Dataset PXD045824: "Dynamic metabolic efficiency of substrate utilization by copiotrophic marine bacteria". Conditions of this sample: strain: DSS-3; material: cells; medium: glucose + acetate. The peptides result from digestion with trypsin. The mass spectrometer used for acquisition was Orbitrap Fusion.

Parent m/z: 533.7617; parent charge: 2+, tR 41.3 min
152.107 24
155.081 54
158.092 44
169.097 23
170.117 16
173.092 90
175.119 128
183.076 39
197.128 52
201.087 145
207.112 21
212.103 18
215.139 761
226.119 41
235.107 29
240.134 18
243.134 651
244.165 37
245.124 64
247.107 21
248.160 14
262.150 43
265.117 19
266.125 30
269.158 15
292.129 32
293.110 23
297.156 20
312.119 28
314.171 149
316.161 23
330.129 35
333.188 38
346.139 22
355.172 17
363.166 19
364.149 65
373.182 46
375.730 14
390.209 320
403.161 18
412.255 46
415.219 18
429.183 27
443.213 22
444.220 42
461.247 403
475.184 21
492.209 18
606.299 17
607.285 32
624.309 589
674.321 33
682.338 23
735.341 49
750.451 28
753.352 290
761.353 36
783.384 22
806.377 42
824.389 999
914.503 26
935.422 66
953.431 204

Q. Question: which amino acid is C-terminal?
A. R = arginine.

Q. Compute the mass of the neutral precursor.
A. 1065.509 Da, the result of (m/z minus 1.00728) times 2.

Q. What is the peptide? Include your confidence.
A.
1. LEAEYAGASR: high

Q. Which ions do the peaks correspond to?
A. y1 (175.12) | y2 (262.15) | y3 (333.19) | y4 (390.21) | y5 (461.25) | y6 (624.31) | y7 (753.35) | y8 (824.39) | y9 (953.43) | b2 (243.13) | b3 (314.17) | b4 (443.21) | y1-NH3 (158.09) | y2-NH3 (245.12) | y3-NH3 (316.16) | y4-NH3 (373.18) | y5-NH3 (444.22) | y6-H2O (606.30) | y6-NH3 (607.29) | y7-H2O (735.34) | y8-H2O (806.38) | y9-H2O (935.42) | a2 (215.14) | a4 (415.22) | int EA-CO (173.09) | int EA-H2O (183.08) | int EA (201.09) | int YA-CO (207.11) | int YA (235.11) | int EY-CO (265.12) | int YAG (292.13) | int EY (293.11) | int EAE-H2O (312.12) | int EAE (330.13) | int AEY-H2O (346.14) | int YAGA (363.17) | int AEY (364.15)

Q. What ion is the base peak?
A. mz=824.389; ion=y8; description=the last 8 residues (AEYAGASR), charge 1+

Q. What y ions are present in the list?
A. y1, y2, y3, y4, y5, y6, y7, y8 and y9.

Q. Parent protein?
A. Trigger factor (tig, Q5LR43, Ruegeria pomeroyi), residues 276 to 285.

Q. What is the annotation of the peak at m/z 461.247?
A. m/z 461.247 represents y5, namely the last 5 residues (AGASR), charge 1+.